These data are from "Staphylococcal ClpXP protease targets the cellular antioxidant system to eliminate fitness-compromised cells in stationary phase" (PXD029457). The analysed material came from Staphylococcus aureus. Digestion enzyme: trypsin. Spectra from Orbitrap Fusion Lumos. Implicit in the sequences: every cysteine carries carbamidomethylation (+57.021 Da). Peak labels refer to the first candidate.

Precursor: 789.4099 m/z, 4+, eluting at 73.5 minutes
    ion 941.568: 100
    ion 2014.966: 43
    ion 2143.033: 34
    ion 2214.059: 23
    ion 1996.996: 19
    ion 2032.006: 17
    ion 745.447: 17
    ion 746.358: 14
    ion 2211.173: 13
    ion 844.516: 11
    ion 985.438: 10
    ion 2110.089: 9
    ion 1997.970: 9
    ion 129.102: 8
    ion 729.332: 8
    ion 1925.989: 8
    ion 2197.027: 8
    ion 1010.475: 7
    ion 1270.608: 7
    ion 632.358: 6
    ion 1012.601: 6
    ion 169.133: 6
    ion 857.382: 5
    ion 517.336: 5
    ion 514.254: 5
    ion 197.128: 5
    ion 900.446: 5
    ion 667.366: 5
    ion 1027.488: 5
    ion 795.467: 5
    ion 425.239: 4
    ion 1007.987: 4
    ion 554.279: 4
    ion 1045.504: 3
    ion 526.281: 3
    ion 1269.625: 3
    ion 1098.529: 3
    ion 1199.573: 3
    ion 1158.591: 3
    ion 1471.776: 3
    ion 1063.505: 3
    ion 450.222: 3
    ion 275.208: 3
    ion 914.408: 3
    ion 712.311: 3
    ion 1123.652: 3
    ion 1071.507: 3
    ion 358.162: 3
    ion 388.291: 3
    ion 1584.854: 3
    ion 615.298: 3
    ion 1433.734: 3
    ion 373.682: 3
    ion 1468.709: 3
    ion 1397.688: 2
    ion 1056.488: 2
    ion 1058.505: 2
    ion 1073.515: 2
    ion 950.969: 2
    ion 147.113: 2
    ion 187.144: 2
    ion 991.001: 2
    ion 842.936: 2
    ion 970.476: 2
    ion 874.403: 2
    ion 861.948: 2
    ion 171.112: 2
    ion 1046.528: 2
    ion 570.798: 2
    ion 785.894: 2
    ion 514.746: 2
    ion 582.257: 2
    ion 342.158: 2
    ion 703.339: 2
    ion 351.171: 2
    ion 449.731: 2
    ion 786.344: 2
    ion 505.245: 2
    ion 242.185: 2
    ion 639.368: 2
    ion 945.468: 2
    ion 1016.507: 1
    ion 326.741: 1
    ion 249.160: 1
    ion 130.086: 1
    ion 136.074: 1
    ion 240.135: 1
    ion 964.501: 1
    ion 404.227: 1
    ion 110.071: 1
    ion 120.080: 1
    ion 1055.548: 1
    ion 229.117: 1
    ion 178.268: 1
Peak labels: 147.113 y1; 275.208 y2; 388.291 y3; 517.336 y4; 632.358 y5; 745.447 y6; 844.516 y7; 941.568 y8; 1012.601 y9; 1471.776 y13; 1584.854 y14; 1925.989 y17; 2110.089 y19; 1055.548 y19^2; 2211.173 y20; 404.227 b3; 746.358 b6; 373.682 b6^2; 1045.504 b9; 1158.591 b10; 1433.734 b13; 785.894 b14^2; 2014.966 b18; 1007.987 b18^2; 2143.033 b19; 2214.059 b20; 129.102 y1-H2O; 130.086 y1-NH3; 1123.652 y10-NH3; 240.135 b2-NH3; 120.080 b2-H2O^2; 615.298 b5-NH3; 729.332 b6-NH3; 1027.488 b9-H2O; 514.254 b9-H2O^2; 514.746 b9-NH3^2; 570.798 b10-H2O^2; 1269.625 b12-NH3; 1063.505 b19-NH3^2; 2197.027 b20-NH3; 1098.529 b20-H2O^2; 169.133 internal-PV-CO; 197.128 internal-PV; 229.117 internal-LD; 242.185 internal-LK; 342.158 internal-GFH; 358.162 internal-LDE; 425.239 internal-PVLD; 554.279 internal-PVLDE; 667.366 internal-PVLDEL; 110.071 imm. H
First choice: KQFNNNPTTIAGFHLDTDQAPVLDELKK [firm]
Modified residues: none
Calculated monoisotopic mass: 3153.6095 Da
Precursor error: +0.3 ppm
Bond coverage: 19 of 27
Measured neutral mass: 3153.610 Da
Order not shown by the fragments: K1-F3, P7-T8, G12-F13, D16-D18